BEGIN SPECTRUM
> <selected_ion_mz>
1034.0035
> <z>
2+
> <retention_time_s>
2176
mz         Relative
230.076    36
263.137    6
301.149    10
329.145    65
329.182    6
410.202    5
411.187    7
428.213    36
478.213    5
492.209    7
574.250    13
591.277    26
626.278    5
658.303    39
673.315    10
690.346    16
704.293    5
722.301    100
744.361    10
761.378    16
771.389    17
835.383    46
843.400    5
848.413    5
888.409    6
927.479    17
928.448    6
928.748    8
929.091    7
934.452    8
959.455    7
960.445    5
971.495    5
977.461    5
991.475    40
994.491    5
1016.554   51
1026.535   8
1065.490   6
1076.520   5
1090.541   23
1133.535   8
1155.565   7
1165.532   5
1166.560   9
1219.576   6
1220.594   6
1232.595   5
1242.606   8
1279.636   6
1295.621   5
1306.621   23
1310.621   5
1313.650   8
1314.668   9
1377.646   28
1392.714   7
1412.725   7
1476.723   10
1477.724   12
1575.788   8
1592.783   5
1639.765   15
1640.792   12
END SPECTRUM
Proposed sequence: DNVVYVASEVGVLPM(ox)DESK
Posterior probability: 0.99
Molecular formula: C89H143N21O33S
Precursor error: +2.3 ppm
Explained intensity: 77%
Precursor neutral mass: 2065.992 Da
Matched peaks: 722.301 (y6), 329.145 (b3), 835.383 (y7), 991.475 (y9), 658.303 (y6-CH4SO), 428.213 (b4), 230.076 (b2), 1377.646 (y13), 591.277 (b5), 1306.621 (y12), 1090.541 (y10), 771.389 (y7-CH4SO), 927.479 (y9-CH4SO), 761.378 (b7), 690.346 (b6), 1639.765 (y15), 574.250 (b5-NH3), 1477.724 (y14 isotope), 1476.723 (y14), 301.149 (a3), 744.361 (b7-NH3), 673.315 (b6-NH3), 1133.535 (b11), 1313.650 (y13-CH4SO), 934.452 (y8), 1575.788 (y15-CH4SO), 411.187 (b4-NH3), 1412.725 (y14-CH4SO), 959.455 (b9-H2O), 263.137 (internal VY), 1219.576 (y11), 977.461 (b9), 410.202 (b4-H2O), 1076.520 (b10), 704.293 (y6-H2O), 478.213 (y4), 848.413 (b8)

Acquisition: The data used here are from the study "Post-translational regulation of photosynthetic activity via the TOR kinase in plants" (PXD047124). Derived from Nicotiana benthamiana. Recorded for this sample: material: leaf; treatment: biotin labelling; extract: streptavidin enrichment of biotinylated proteins. Enzyme: trypsin. MS2 spectra: HCD, acquired on Q Exactive.